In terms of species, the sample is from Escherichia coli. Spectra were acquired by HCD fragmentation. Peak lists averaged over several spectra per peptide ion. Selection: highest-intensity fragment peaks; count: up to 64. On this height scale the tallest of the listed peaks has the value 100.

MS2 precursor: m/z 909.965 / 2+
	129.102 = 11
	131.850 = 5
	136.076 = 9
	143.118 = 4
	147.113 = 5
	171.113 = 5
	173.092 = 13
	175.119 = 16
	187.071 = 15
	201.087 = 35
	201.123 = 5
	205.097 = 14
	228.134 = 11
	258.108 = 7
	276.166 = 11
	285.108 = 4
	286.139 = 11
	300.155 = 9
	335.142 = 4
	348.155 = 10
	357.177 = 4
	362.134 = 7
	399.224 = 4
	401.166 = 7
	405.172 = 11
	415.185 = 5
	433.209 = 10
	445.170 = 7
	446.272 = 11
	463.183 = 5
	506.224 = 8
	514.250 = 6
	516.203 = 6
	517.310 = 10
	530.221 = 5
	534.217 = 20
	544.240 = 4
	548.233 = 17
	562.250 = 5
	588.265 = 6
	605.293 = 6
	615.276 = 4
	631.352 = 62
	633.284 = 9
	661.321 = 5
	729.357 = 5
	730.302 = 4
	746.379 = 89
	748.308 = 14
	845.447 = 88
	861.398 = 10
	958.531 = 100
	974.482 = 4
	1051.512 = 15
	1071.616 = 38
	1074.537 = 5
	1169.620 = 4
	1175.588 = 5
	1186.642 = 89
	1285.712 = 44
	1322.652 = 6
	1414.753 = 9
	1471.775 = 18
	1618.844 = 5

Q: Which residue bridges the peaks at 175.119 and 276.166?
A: The spacing comes out at 101.047. That corresponds to threonine (T), residue mass 101.048.

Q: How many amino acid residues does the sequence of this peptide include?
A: 17 amino acid residues.

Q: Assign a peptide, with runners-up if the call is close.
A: AEFGEVDILVN[Deamidated]NAGITR - very strong, 98%

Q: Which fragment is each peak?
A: 175.119 y1, 276.166 y2, 446.272 y4, 517.310 y5, 631.352 y6, 746.379 y7, 845.447 y8, 958.531 y9, 1071.616 y10, 1186.642 y11, 1285.712 y12, 1414.753 y13, 1471.775 y14, 1618.844 y15, 201.087 b2, 348.155 b3, 405.172 b4, 534.217 b5, 633.284 b6, 748.308 b7, 861.398 b8, 974.482 b9, 729.357 y7-NH3, 1169.620 y11-NH3, 516.203 b5-H2O, 615.276 b6-H2O, 730.302 b7-H2O, 173.092 a2, 506.224 a5, 605.293 a6, 143.118 int(GI-CO), 171.113 int(GI), 187.071 int(GE), 205.097 int(FG), 286.139 int(GEV), 401.166 int(GEVD), 433.209 int(FGEV), 463.183 int(EFGE)

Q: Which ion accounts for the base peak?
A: m/z 958.531 is identified as y9, representing the last 9 residues (LVNNAGITR), charge 1+.

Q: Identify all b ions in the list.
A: b2, b3, b4, b5, b6, b7, b8 and b9.